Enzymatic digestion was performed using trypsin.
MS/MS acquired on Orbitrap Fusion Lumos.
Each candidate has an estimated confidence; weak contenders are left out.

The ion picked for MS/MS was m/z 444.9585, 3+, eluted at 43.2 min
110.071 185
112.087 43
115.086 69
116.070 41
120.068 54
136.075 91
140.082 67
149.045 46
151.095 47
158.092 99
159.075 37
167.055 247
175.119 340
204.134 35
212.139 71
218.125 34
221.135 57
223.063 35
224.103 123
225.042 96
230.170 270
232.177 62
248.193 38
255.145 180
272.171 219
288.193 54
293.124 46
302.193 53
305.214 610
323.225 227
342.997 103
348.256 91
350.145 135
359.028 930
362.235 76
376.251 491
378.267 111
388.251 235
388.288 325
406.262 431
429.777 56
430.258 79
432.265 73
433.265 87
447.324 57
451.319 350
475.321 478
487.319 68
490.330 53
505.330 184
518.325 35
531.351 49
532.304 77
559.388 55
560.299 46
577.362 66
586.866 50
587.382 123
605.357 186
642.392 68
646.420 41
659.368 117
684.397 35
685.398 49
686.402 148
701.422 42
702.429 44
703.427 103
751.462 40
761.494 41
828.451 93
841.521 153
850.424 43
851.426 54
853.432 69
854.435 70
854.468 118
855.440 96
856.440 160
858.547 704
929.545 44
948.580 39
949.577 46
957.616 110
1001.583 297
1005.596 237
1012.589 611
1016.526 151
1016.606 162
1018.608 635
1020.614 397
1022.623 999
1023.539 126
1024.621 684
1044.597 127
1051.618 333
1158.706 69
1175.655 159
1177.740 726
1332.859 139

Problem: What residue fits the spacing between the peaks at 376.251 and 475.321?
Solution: Observed 99.070, residue mass 99.068, matched to valine (V).

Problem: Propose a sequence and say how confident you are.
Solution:
1. [+304.2071]-AVPGK[+304.2071]PR	0.95

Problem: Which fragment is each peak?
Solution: 175.119 -> y1 | 272.171 -> y2 | 761.494 -> y4 | 858.547 -> y5 | 429.777 -> y5++ | 957.616 -> y6 | 376.251 -> b1 | 475.321 -> b2 | 531.351 -> b5++ | 158.092 -> y1-NH3 | 255.145 -> y2-NH3 | 841.521 -> y5-NH3 | 348.256 -> a1 | 447.324 -> a2 | 1332.859 -> p | 112.087 -> imm. R-NH3 | 305.214 -> whole tag

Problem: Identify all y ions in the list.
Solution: y1, y2, y4, y5 and y6.

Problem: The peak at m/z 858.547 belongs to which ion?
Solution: The peak at m/z 858.547 is assigned to y5, which represents the last 5 residues (PGKPR), charge 1+.